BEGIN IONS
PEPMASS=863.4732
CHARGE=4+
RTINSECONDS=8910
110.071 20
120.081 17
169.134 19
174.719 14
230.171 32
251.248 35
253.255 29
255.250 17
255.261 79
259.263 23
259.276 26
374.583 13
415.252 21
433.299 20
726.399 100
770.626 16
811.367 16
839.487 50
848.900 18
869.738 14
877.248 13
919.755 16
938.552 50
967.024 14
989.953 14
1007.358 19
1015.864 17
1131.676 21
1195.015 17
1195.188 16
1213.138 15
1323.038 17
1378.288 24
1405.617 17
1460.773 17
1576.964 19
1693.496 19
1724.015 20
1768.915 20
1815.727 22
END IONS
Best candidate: (+229.16)-ANPVDLVPVSETEIQATYYPK(+229.16)DEGK(+229.16)
Estimated confidence: fairly confident
PTMs: a TMT 6/10/11-plex tag on the N-terminus, a TMT 6/10/11-plex tag on K21 and a TMT 6/10/11-plex tag on K25; Formula: C147[13C]12H251N32[15N]3O49; Calculated mass: 3449.8539 Da; Precursor mass error: +2.8 ppm; Explained intensity: 30%; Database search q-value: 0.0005; Protein match: Calponin-homology (CH) domain-containing protein (MGAL_10B092334B, A0A8B6CEG0); Position in protein: 1626-1650; Species: Mytilus galloprovincialis; Measured neutral mass: 3449.864 Da; Residues the ladder does not order: A1-N2, P3-D5, P8-Y19, P20-E23, G24-K25
Peak annotations:
ion	m/z
b5	726.399
b6	839.487
b7	938.552
cleaved tag	230.171
y6	1131.676
b2	415.252
y2	433.299

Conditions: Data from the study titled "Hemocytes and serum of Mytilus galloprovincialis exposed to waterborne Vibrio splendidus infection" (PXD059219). Sample: Mytilus galloprovincialis. Recorded for this sample: run type: fraction series; material: hemocytes; tmt mix: 5 control and 5 Vibrio splendidus infected pools; fraction: high pH fraction 6. Proteins were subjected to digestion with trypsin. Run on LTQ Orbitrap Elite.